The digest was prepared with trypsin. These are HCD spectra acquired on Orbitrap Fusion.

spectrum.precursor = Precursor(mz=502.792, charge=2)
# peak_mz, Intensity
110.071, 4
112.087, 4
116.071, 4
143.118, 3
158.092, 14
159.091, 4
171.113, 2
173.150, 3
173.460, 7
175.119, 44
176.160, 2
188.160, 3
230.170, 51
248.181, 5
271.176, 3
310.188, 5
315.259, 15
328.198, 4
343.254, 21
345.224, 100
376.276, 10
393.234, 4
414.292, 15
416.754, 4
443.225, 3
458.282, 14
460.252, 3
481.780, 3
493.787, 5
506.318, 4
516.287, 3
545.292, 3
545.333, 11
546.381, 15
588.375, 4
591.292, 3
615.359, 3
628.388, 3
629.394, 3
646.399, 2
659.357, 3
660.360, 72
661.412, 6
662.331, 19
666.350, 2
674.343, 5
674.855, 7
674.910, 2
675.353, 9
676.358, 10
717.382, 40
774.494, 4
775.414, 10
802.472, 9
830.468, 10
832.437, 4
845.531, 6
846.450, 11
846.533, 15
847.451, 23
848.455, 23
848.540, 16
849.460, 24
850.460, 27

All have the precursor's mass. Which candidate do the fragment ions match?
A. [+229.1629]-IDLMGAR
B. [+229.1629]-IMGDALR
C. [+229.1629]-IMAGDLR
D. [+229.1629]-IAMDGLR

D. Tally of matched b and y ions: 5 for A, 5 for B, 7 for C and 11 for D.

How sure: 0.98
Fragment matches: 112.087 -> immonium R-NH3, 143.118 -> internal-GL-CO, 158.092 -> y1-NH3, 171.113 -> internal-GL, 175.119 -> y1, 230.170 -> cleaved tag, 271.176 -> y2-NH3, 315.259 -> a1, 328.198 -> y3-NH3, 343.254 -> b1, 345.224 -> y3, 414.292 -> b2, 443.225 -> y4-NH3, 460.252 -> y4, 493.787 -> prec-H2O^2, 545.333 -> b3, 591.292 -> y5, 660.360 -> b4, 662.331 -> y6, 717.382 -> b5, 802.472 -> a6, 830.468 -> b6